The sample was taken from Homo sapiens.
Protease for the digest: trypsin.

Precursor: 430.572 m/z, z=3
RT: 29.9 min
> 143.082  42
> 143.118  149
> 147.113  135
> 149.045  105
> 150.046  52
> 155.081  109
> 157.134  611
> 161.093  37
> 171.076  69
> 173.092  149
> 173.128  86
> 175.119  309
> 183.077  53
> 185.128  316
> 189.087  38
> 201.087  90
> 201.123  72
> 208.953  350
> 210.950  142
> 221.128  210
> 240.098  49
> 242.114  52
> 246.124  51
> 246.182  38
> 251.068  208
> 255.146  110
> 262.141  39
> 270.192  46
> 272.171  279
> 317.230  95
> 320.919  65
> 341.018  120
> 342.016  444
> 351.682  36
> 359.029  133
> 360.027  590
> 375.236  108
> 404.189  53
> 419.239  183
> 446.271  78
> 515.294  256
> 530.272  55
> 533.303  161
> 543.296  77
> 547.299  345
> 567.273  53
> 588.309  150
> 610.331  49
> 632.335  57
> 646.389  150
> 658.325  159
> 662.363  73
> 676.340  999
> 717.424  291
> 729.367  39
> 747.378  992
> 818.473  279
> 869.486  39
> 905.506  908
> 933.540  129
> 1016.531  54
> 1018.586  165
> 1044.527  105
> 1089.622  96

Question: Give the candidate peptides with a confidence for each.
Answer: EAALSTALSEK(+14.02)R (confidence 90%)

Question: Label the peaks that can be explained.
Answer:
173.092,a2
175.119,y1
183.077,b2-H2O
201.087,b2
317.230,y2
446.271,y3
515.294,y4-H2O
533.303,y4
646.389,y5
717.424,y6
818.473,y7
905.506,y8
1018.586,y9
1089.622,y10

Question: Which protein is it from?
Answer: Prelamin-A/C (LMNA, P02545), residues 145 to 156.